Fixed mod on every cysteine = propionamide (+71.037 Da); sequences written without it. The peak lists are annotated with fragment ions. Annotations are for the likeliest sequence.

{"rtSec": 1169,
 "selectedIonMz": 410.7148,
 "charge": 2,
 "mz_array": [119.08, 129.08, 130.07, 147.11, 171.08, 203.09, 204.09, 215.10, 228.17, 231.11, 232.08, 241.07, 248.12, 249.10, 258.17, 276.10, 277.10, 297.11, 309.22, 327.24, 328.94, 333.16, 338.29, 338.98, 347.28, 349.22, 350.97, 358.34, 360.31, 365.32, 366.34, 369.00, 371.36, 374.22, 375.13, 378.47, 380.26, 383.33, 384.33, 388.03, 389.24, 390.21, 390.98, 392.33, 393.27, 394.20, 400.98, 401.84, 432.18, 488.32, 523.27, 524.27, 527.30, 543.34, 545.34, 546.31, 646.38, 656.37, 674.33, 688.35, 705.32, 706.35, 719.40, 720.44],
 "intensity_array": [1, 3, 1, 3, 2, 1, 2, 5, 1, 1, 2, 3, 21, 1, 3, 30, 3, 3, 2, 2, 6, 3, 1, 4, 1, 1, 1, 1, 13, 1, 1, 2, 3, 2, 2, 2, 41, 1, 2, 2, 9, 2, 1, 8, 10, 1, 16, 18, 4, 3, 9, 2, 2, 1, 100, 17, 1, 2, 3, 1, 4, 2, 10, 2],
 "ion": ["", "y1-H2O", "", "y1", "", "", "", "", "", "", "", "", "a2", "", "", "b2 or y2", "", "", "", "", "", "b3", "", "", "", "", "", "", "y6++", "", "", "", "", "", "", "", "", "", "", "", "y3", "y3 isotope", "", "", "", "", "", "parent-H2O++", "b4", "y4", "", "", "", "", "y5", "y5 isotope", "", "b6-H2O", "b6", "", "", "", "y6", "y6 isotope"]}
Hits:
  TCGVIEK: 99%
Monoisotopic mass: 819.4160 Da; Share of listed intensity explained: 59%; Precursor neutral mass: 819.415 Da; Order taken from the database: I5-E6

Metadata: The sample under study is from Clostridioides difficile 630. Conditions of this sample: strain: 630Δerm; material: cells; extract: cytosolic protein fraction; medium: brain heart infusion (BHI) complex medium; time: late exponential phase; internal standard: 15N-labelled cells grown on 15N-CDCM. The peptides result from digestion with trypsin. Mass spectrometer: LTQ Orbitrap Velos. Fragmentation method: CID. Fragment m/z values are accurate only to about 0.5.